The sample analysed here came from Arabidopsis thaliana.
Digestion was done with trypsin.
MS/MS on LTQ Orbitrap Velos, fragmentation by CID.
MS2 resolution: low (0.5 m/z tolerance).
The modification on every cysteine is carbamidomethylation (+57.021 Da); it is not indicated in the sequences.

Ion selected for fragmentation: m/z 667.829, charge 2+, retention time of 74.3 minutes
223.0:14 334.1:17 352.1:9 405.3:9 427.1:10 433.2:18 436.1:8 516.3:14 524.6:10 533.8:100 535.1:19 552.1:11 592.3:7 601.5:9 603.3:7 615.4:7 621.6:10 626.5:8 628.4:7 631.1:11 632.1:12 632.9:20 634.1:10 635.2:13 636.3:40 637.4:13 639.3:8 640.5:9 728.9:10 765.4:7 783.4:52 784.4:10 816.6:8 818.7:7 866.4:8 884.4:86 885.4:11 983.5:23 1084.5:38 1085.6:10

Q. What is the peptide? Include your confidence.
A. SYTVTFTVDSSK
Match confidence: 99%
Alternatives: none

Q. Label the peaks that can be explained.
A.
533.8  y10-H2O++
884.4  y8
783.4  y7
636.3  y6
1084.5  y10
983.5  y9
535.1  y5
433.2  b4-H2O
334.1  b3-H2O
223.0  a2
637.4  y6 isotope
885.4  y8 isotope
1085.6  y10 isotope
784.4  y7 isotope
352.1  b3
866.4  y8-H2O
436.1  y4
765.4  y7-H2O
615.4  y11-H2O++

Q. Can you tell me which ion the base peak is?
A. The ion observed at m/z 533.8 is y10-H2O++. It represents the last 10 residues (TVTFTVDSSK), charge 2+ after loss of water.

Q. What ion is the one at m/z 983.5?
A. m/z 983.5 is identified as y9, representing the last 9 residues (VTFTVDSSK), charge 1+.

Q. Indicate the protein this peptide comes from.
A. Subtilisin-like protease SBT1.7 (SBT1.7, O65351), residues 718 to 729 (other genes whose proteins hold it: 4).

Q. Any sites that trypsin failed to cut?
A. There are none.